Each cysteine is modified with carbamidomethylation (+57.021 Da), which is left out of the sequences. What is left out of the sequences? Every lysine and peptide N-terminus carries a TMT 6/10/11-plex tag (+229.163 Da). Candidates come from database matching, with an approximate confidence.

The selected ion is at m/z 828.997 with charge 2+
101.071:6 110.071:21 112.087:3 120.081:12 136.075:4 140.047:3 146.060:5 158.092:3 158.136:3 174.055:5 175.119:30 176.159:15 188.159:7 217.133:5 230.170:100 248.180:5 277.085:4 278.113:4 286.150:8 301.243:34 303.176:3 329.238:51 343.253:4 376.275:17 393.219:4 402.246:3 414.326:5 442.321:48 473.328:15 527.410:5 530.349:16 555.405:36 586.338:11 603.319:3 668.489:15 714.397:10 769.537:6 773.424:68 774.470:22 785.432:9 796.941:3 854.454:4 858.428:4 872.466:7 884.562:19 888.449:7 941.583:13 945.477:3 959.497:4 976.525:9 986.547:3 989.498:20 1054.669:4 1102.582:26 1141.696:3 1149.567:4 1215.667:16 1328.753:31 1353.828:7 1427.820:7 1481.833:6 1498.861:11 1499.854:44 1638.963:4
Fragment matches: 175.119 = y1; 303.176 = y2; 402.246 = y3; 603.319 = y5; 773.424 = y7; 888.449 = y8; 989.498 = y9; 1102.582 = y10; 1215.667 = y11; 1328.753 = y12; 329.238 = b1; 442.321 = b2; 555.405 = b3; 668.489 = b4; 769.537 = b5; 884.562 = b6; 941.583 = b7; 1054.669 = b8; 1141.696 = b9; 158.092 = y1-NH3; 286.150 = y2-NH3; 301.243 = a1; 414.326 = a2; 527.410 = a3; 101.071 = immonium Q; 112.087 = immonium R-NH3; 230.170 = whole tag
Sequence: VLIITDGLSNVQR, probability 99%
Modifications: only the fixed ones; Formula: C70[13C]4H130N19[15N]O22; Monoisotopic mass: 1655.9773 Da; Share of listed intensity explained: 64%; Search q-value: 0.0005; Source protein: VWFA domain-containing protein (NEMVEDRAFT_v1g196234, A7RF20); Species: Nematostella vectensis; Precursor neutral mass: 1655.979 Da; Residues whose order the peaks leave open: none

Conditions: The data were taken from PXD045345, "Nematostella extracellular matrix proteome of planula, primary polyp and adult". Sample from Nematostella vectensis. Recorded for this sample: material: decellularized mesoglea (extracellular matrix). The proteins had been digested by trypsin. The instrument was Q Exactive.